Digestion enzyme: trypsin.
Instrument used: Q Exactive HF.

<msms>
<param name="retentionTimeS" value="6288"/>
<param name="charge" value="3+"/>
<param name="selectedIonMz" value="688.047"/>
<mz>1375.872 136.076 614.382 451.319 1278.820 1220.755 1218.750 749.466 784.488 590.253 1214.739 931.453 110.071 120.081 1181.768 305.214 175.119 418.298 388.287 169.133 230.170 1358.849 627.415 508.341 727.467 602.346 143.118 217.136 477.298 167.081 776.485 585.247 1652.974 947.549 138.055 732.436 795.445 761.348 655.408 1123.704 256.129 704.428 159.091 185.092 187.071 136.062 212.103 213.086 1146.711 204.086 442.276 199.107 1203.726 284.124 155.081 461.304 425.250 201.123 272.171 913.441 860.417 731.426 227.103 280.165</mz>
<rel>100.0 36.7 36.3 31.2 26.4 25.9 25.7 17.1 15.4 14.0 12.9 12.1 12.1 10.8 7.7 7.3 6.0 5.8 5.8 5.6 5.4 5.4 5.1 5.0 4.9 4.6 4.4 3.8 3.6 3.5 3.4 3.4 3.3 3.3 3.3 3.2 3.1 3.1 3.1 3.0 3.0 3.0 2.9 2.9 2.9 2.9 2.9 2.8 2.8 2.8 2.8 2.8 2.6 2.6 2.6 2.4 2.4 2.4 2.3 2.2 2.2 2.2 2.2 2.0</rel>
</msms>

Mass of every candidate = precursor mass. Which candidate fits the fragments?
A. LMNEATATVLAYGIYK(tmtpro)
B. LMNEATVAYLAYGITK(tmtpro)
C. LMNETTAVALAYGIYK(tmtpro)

Answer: C
Per candidate, the matched b and y ions number 6 for A, 1 for B and 8 for C.

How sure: almost certain, 99%
Fragment matches: 136.076: Y immonium | 217.136: a(2) | 305.214: cleaved tag | 451.319: y(1) | 614.382: y(2) | 727.467: y(3) | 761.348: b(7) | 784.488: y(4) | 860.417: b(8) | 913.441: b(9)-H2O | 931.453: b(9) | 947.549: y(5)